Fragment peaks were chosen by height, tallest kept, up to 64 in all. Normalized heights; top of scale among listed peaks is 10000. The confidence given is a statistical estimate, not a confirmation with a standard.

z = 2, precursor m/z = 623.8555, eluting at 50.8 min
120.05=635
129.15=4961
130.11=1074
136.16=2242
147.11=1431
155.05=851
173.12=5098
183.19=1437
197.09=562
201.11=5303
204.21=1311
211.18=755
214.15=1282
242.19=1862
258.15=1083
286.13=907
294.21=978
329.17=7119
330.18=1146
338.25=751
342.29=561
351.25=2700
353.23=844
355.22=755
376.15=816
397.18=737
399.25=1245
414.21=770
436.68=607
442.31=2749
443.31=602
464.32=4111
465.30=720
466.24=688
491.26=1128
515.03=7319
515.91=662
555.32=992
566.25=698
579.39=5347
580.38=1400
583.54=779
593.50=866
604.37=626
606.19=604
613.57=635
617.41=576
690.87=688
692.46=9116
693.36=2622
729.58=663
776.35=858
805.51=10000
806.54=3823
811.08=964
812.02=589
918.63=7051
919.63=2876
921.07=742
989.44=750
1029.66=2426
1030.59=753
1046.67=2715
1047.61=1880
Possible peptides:
1) AEQLLLDLGFK	99%
Calculated monoisotopic mass: 1245.6969 Da | Explained intensity: 75% | Bonds covered: 9 of 10 | Taxon: Ruminiclostridium cellulolyticum | Order not shown by the fragments: A1-E2
Fragment ions: 120.05 immonium F; 129.15 y1-H2O; 147.11 y1; 173.12 a2; 183.19 b2-H2O; 201.11 b2; 294.21 y2; 329.17 b3; 351.25 y3; 414.21 a4; 442.31 b4; 443.31 b4 isotope; 464.32 y4; 465.30 y4 isotope; 515.03 y9-H2O++; 555.32 b5; 579.39 y5; 580.38 y5 isotope; 692.46 y6; 693.36 y6 isotope; 805.51 y7; 806.54 y7 isotope; 918.63 y8; 919.63 y8 isotope; 1029.66 y9-NH3; 1030.59 y9-NH3 isotope; 1046.67 y9; 1047.61 y9 isotope

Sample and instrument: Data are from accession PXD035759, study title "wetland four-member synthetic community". Proteolytic enzyme: trypsin. Mass spectrometer: LTQ Orbitrap Elite. Fragmentation method: HCD. Low-resolution MS/MS; allow 0.5 m/z on fragment masses.